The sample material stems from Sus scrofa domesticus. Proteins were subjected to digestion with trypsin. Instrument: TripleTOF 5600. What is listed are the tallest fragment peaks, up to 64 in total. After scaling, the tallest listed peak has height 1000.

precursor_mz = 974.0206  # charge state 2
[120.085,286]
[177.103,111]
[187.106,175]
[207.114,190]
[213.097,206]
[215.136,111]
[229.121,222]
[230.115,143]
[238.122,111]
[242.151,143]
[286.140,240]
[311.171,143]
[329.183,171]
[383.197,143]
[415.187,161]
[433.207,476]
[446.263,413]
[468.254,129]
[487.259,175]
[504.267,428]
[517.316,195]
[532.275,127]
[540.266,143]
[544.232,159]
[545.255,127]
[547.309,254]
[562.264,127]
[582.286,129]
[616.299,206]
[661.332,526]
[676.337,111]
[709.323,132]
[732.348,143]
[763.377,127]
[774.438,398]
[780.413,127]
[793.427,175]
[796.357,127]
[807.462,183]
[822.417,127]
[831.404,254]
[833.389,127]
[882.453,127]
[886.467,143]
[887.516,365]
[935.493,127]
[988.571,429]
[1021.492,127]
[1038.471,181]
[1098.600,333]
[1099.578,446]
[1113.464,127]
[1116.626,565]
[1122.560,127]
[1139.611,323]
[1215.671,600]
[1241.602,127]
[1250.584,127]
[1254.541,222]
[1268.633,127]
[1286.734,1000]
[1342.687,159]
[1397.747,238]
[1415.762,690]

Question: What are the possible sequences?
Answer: FGLDVEAVQTLLNTGLEK, secure, 99%

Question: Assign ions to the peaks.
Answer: 177.103 -> a2, 230.115 -> int. QT, 286.140 -> int. GLD, 311.171 -> int. VQT-H2O, 329.183 -> int. VQT, 433.207 -> b4, 446.263 -> y4, 532.275 -> b5, 547.309 -> y5, 661.332 -> b6, 732.348 -> b7, 774.438 -> y7, 887.516 -> y8, 988.571 -> y9, 1098.600 -> y10-H2O, 1099.578 -> y10-NH3, 1116.626 -> y10, 1215.671 -> y11, 1286.734 -> y12, 1397.747 -> y13-H2O, 1415.762 -> y13

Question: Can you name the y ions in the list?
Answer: y4, y5, y7, y8, y9, y10, y11, y12 and y13.

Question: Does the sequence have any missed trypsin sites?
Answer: Missed sites: 0.

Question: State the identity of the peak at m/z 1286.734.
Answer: That peak, m/z 1286.734, is y12: the last 12 residues (AVQTLLNTGLEK), charge 1+.

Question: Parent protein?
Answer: Spermatogenesis-associated protein 20 (A0A4X1UU98), residues 473 to 490; the same sequence is also encoded elsewhere (other genes: 35).